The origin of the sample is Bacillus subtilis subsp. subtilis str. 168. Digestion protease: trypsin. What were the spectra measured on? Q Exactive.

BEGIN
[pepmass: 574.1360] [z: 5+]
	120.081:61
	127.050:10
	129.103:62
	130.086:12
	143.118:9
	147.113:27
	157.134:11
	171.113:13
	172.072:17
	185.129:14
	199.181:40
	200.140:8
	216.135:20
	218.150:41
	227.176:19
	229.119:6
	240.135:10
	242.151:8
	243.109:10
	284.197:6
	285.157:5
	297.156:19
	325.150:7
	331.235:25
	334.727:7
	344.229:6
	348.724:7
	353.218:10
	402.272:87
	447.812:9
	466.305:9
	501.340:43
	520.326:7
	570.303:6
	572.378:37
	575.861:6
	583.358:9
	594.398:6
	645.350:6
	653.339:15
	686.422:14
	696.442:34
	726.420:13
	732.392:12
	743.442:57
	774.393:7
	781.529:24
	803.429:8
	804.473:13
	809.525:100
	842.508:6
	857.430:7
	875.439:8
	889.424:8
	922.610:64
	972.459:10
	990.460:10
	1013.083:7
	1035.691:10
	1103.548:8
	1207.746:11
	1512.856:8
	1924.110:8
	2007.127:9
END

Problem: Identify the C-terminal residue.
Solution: K (lysine).

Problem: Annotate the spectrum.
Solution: imm(F) = 120.081, y1-H2O = 129.103, y1-NH3 = 130.086, internal GL-CO = 143.118, y1 = 147.113, internal AL-CO = 157.134, internal GL = 171.113, internal GN = 172.072, internal AL = 185.129, internal LI-CO = 199.181, y2-H2O = 200.140, b2 = 216.135, y2 = 218.150, internal LI = 227.176, internal LD = 229.119, internal PAA = 240.135, internal AVA = 242.151, internal GNA = 243.109, internal VAL = 284.197, internal NAV = 285.157, y3 = 331.235, b3 = 344.229, b7²⁺ = 348.724, internal PAAL = 353.218, y4 = 402.272, internal PAALI = 466.305, y5 = 501.340, y6 = 572.378, b11²⁺ = 575.861, b6 = 583.358, y7 = 686.422, b7 = 696.442, y8-NH3 = 726.420, y8 = 743.442, a8 = 781.529, b8 = 809.525, y9 = 842.508, b9 = 922.610, b19²⁺ = 1013.083, b10 = 1035.691, b12 = 1207.746, y15 = 1512.856, b18 = 1924.110, b19-H2O = 2007.127

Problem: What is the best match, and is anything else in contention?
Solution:
- SKKPAALIILDGFGLRNETVGNAVALAK	high

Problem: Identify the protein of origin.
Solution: 2,3-bisphosphoglycerate-independent phosphoglycerate mutase (gpmI, P39773), residues 2 to 29.

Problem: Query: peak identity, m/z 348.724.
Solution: The peak at m/z 348.724 comes from b7²⁺, that is, the first 7 residues (SKKPAAL), charge 2+.

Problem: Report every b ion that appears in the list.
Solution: b2, b3, b6, b7, b8, b9, b10, b11, b12, b18 and b19.